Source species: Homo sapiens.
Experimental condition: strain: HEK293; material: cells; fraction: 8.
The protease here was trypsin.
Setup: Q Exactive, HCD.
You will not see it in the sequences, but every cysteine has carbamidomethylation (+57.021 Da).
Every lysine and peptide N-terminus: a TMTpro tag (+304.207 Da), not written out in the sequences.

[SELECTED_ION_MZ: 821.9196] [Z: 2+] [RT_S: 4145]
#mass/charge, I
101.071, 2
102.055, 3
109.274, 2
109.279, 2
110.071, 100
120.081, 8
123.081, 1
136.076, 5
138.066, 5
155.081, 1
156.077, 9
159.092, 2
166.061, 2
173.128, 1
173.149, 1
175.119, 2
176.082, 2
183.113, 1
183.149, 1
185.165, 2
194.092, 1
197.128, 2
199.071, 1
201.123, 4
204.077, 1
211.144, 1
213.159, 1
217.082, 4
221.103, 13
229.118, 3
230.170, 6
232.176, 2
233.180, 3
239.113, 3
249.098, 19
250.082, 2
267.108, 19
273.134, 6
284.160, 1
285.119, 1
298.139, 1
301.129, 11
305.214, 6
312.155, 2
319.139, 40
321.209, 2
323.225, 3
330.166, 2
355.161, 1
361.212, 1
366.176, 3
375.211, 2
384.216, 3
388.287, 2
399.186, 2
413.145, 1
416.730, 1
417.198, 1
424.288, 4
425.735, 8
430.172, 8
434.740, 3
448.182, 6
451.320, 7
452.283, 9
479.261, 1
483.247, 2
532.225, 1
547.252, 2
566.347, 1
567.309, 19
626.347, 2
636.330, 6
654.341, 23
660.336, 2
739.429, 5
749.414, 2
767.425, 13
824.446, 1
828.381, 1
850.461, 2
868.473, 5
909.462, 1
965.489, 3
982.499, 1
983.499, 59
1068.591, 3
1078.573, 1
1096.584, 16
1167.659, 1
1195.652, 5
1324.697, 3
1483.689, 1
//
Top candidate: FDSLTDLVEHY
Confidence: 99%
Alternative assignments: none in contention
Calculated mass: 1641.8211 Da; Precursor mass error: +2.2 ppm; Explained intensity: 78%; Backbone bonds with an ion: 9 of 10; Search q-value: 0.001; Protein: Tyrosine-protein phosphatase non-receptor type 11 (PTPN11, Q06124); Protein positions: 187-197; Taxon: Homo sapiens; Precursor neutral mass: 1641.825 Da; Cleavage: one end was not made by the enzyme
Peak labels: 110.071 is Imm-H; 983.499 is b6+; 319.139 is y2+; 654.341 is b3+; 267.108 is internal-EH; 567.309 is b2+; 249.098 is internal-EH-H2O; 1096.584 is b7+; 767.425 is b4+; 301.129 is y2-H2O+; 452.283 is b1+; 430.172 is y3-H2O+; 120.081 is Imm-F; 305.214 is intact tag; 448.182 is y3+; 636.330 is b3-H2O+; 1195.652 is b8+; 868.473 is b5+; 739.429 is a4+; 136.076 is Imm-Y; 217.082 is internal-TD; 201.123 is internal-SL; 424.288 is a1+; 102.055 is Imm-E; 965.489 is b6-H2O+; 229.118 is internal-DL; 239.113 is internal-EH-CO; 1068.591 is a7+; 1324.697 is b9+; 366.176 is internal-VEH; 547.252 is y4+; 330.166 is internal-LTD; 749.414 is b4-H2O+; 850.461 is b5-H2O+; 660.336 is y5+; 185.165 is internal-LV-CO; 312.155 is internal-LTD-H2O; 626.347 is a3+; 173.128 is internal-SL-CO; 213.159 is internal-LV; 199.071 is internal-TD-H2O; 1078.573 is b7-H2O+; 1167.659 is a8+; 417.198 is internal-DSLT; 183.113 is internal-SL-H2O; 479.261 is internal-LVEH